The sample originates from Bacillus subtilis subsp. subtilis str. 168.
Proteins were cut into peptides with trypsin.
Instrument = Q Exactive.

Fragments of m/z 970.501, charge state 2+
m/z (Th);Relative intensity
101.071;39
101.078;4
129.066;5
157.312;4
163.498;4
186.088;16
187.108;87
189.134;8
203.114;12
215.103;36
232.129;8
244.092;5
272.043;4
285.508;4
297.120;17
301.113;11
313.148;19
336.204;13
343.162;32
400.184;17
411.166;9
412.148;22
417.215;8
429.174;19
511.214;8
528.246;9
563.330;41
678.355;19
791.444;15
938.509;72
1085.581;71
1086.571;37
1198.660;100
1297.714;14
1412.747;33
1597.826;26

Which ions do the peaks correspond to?
- y1, 189.134
- y2, 336.204
- y4, 563.330
- y5, 678.355
- y6, 791.444
- y7, 938.509
- y8, 1085.581
- y9, 1198.660
- y10, 1297.714
- y11, 1412.747
- y13, 1597.826
- b2, 215.103
- b3, 343.162
- b4, 400.184
- b5, 528.246
- b5-NH3, 511.214
- a2, 187.108
- int. QG, 186.088
- int. QD, 244.092
- int. GQD, 301.113
- int. QGQD, 429.174
- imm Q, 101.071

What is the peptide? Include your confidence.
#1 DVQGQDVLFFIDNIFR(+14.02) [probable]

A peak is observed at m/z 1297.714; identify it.
What appears at m/z 1297.714 is y10, namely the last 10 residues (VLFFIDNIFR), charge 1+.

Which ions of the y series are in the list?
y1, y2, y4, y5, y6, y7, y8, y9, y10, y11 and y13.